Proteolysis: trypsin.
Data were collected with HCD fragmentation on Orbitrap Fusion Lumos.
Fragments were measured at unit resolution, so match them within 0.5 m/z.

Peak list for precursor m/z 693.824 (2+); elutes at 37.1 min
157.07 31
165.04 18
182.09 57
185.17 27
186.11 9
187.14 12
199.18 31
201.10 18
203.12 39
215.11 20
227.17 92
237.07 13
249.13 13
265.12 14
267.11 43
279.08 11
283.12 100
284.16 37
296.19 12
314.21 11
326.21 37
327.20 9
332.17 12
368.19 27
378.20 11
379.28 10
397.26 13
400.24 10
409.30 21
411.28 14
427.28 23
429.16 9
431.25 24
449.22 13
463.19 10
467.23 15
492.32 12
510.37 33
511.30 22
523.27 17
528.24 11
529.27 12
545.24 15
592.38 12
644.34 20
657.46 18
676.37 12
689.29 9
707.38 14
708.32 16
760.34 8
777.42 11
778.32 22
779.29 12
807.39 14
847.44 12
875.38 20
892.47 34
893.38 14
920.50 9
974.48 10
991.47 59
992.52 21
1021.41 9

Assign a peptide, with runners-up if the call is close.
ALYDEDANVLTY [high, 99%]

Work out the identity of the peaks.
y1 = 182.09 | y2 = 283.12 | b2 = 185.17 | b4 = 463.19 | b5 = 592.38 | b6 = 707.38 | b7 = 778.32 | b8 = 892.47 | b9 = 991.47 | y2-H2O = 265.12 | y3-H2O = 378.20 | y7-H2O = 777.42 | b6-H2O = 689.29 | b7-H2O = 760.34 | b8-NH3 = 875.38 | b9-NH3 = 974.48 | a2 = 157.07 | b7 13C = 779.29 | b8 13C = 893.38 | b9 13C = 992.52

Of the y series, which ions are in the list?
y1 and y2.